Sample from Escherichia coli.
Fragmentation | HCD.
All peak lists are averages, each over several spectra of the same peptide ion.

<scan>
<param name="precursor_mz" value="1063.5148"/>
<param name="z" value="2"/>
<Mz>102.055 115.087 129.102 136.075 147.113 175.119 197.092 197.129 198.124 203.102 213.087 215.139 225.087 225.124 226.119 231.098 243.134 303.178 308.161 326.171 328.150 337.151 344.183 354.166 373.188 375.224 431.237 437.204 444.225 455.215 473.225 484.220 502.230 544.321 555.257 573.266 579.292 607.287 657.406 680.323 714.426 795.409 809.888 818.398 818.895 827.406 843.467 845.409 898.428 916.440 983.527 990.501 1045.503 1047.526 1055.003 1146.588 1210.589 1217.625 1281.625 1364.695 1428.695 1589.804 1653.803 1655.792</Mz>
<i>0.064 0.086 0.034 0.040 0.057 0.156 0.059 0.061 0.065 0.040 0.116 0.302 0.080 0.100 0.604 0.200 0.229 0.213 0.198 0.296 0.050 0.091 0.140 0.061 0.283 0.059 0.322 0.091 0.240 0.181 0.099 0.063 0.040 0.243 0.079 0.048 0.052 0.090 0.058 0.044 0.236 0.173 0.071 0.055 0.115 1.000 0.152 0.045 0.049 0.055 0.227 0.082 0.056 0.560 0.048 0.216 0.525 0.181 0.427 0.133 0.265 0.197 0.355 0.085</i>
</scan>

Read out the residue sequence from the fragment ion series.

Precursor m/z 1063.5148 at 2+ works out to 2125.015 Da neutral mass.

y ions, from the C-terminus, starting at water plus a proton (19.018):
y1 175.119: +156.101 = R
y2 303.178: +128.059 = Q
y3 431.237: +128.059 = Q
y4 544.321: +113.084 = L/I
y5 657.406: +113.085 = L/I
y6 714.426: +57.020 = G
y7 843.467: +129.041 = E
y8 990.501: +147.034 = M(+15.99)
y9 1047.526: +57.025 = G
y10 1210.589: +163.063 = Y
y11 1281.625: +71.036 = A
y12 1428.695: +147.070 = F
y14 1653.803: +225.108 = possibly P + Q
Last y ion to whole peptide (MH+): 472.22 = an unresolved gap

b series | from N-terminus | start H+ (1.007):
b2 243.134: +242.127 = possibly E + L/I, or K + N
b3 344.183: +101.049 = T
b4 473.225: +129.042 = E
b? 845.409: +372.184 = an unresolved gap
b? 916.440: +71.031 = A

Reading, N- to C-terminus: <gap 242.127>TE<gap 225.108>FAYGM[Oxidation]EGLLQQR (unresolved stretches are given as masses). Any L could be I.

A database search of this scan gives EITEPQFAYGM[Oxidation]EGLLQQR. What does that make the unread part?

- EI: calculated 242.127, observed 242.127
- PQ: calculated 225.111, observed 225.108
Peptide mass: 2125.015 Da (calculated).

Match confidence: confident
Interpreted peaks: 175.12 y1, 303.18 y2, 431.24 y3, 544.32 y4, 657.41 y5, 714.43 y6, 843.47 y7, 990.50 y8, 1047.53 y9, 1210.59 y10, 1281.63 y11, 1428.70 y12, 1653.80 y14, 827.41 y14^2+, 243.13 b2, 344.18 b3, 473.23 b4, 845.41 b7, 916.44 b8, 983.53 y9-64, 1146.59 y10-64, 1217.63 y11-64, 1364.70 y12-64, 1589.80 y14-64, 795.41 y14-64^2+, 818.40 y14-18^2+, 818.90 y14-17^2+, 225.12 b2-18, 326.17 b3-18, 455.22 b4-18, 680.32 b6-18, 898.43 b8-18, 102.06 a1, 215.14 a2, 1055.00 prec-17^2+, 198.12 int PQ-28, 203.10 int TE-28, 213.09 int TE-18, 226.12 int PQ, 231.10 int TE, 328.15 int TEP, 373.19 int PQF, 444.23 int PQFA, 502.23 int EPQF, 607.29 int PQFAY, 136.08 immonium Y